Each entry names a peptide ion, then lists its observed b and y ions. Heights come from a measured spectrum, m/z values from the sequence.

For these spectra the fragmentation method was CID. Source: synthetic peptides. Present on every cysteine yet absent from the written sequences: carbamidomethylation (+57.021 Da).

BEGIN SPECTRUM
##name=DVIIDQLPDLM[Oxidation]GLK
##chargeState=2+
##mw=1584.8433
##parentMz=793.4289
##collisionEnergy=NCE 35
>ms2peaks
1145.587, 100 = y10
902.502, 86 = y8
577.338, 74 = y5
684.356, 70 = b6
686.381, 53 = y12^2
328.187, 42 = b3
1258.671, 40 = y11
1030.560, 35 = y9
441.271, 30 = b4
629.839, 23 = y11^2
1269.640, 21 = b11
556.298, 19 = b5
1439.745, 16 = b13
464.254, 14 = y4
692.365, 14 = y6
317.218, 12 = y3
1122.604, 12 = b10
573.297, 5 = y10^2
735.915, 5 = y13^2
797.440, 5 = b7
894.493, 5 = b8
1009.520, 2 = b9
1326.661, 2 = b12
END SPECTRUM

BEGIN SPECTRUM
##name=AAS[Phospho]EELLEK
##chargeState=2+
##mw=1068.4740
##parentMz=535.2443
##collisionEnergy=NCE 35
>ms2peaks
927.407, 100 = y7
389.239, 67 = y3
502.324, 63 = y4
631.366, 58 = y5
276.155, 44 = y2
499.726, 37 = y8^2
760.409, 28 = y6
310.080, 21 = b3
464.207, 20 = y7^2
794.333, 19 = b7
923.376, 14 = b8
568.165, 11 = b5
681.249, 10 = b6
439.122, 5 = b4
998.444, 2 = y8
END SPECTRUM

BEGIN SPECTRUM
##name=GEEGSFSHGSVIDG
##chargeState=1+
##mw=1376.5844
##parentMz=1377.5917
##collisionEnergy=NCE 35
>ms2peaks
1302.560, 100 = b13
1187.533, 64 = b12
1074.449, 55 = b11
831.327, 21 = b8
975.380, 15 = b10
684.331, 13 = y7
888.348, 12 = b9
1191.528, 12 = y12
1062.485, 10 = y11
771.363, 7 = y8
918.432, 3 = y9
1005.464, 3 = y10
END SPECTRUM

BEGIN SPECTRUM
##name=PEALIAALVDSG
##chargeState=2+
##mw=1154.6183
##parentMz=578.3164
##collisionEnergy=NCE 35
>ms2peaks
666.382, 100 = b7
490.251, 81 = y5
779.466, 75 = b8
561.288, 66 = y6
878.535, 38 = b9
377.167, 34 = y4
524.308, 31 = b5
632.325, 30 = y7
595.345, 24 = b6
278.098, 11 = y3
993.562, 9 = b10
411.224, 5 = b4
745.409, 5 = y8
227.103, 1 = b2
END SPECTRUM

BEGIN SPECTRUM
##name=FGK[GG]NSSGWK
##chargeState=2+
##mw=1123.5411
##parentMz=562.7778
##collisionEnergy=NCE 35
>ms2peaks
460.733, 100 = y7^2
678.321, 66 = y6
447.235, 53 = b3
489.244, 52 = y8^2
978.443, 34 = b8
390.214, 24 = y3
477.246, 22 = y4
333.192, 12 = y2
920.458, 10 = y7
735.342, 9 = b6
977.480, 9 = y8
648.310, 8 = b5
792.363, 8 = b7
205.097, 4 = b2
339.664, 3 = y6^2
368.175, 1 = b6^2
END SPECTRUM

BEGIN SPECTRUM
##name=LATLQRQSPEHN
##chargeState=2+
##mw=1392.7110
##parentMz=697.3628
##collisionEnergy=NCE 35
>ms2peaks
631.336, 100 = b11^2
898.510, 69 = b8
640.821, 64 = y11^2
1124.606, 44 = b10
496.215, 31 = y4
605.302, 29 = y10^2
683.420, 16 = b6
811.478, 16 = b7
583.247, 13 = y5
270.120, 12 = y2
995.465, 10 = y8
554.778, 7 = y9^2
867.407, 5 = y7
562.807, 4 = b10^2
1108.549, 3 = y9
286.176, 2 = b3
498.236, 2 = y8^2
399.162, 1 = y3
END SPECTRUM

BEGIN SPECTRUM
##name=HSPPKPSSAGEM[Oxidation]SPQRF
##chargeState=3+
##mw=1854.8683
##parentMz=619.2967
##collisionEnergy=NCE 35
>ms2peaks
816.396, 100 = y15^2
859.912, 26 = y16^2
225.098, 11 = b2
655.296, 9 = y12^2
547.299, 7 = y4
538.262, 4 = b11^2
634.331, 4 = y5
767.870, 4 = y14^2
781.366, 4 = y6
967.430, 4 = y8
322.679, 3 = b6^2
391.187, 2 = y6^2
445.230, 2 = b9^2
719.343, 2 = y13^2
818.416, 2 = b8
910.409, 2 = y7
225.627, 1 = y3^2
473.741, 1 = b10^2
1038.467, 1 = y9
END SPECTRUM

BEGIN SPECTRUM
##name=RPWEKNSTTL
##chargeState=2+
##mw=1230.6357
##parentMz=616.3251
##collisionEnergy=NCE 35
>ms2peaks
569.283, 100 = b4
440.240, 80 = b3
550.778, 63 = b9^2
254.161, 55 = b2
697.378, 41 = b5
811.421, 37 = b6
500.254, 29 = b8^2
999.501, 27 = b8
449.730, 24 = b7^2
1075.542, 20 = y9
233.150, 18 = y2
898.453, 18 = b7
663.367, 14 = y6
396.709, 10 = y7^2
406.214, 10 = b6^2
489.748, 10 = y8^2
792.410, 10 = y7
978.489, 10 = y8
334.197, 8 = y3
535.272, 8 = y5
349.193, 2 = b5^2
421.229, 2 = y4
END SPECTRUM

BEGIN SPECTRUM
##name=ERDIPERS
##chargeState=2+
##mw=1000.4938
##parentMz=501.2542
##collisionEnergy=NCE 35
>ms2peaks
436.733, 100 = y7^2
401.178, 42 = b3
601.330, 37 = y5
448.733, 32 = b7^2
488.246, 30 = y4
262.151, 24 = y2
740.357, 19 = b6
716.357, 12 = y6
514.262, 10 = b4
286.151, 9 = b2
611.315, 5 = b5
370.682, 2 = b6^2
872.458, 1 = y7
END SPECTRUM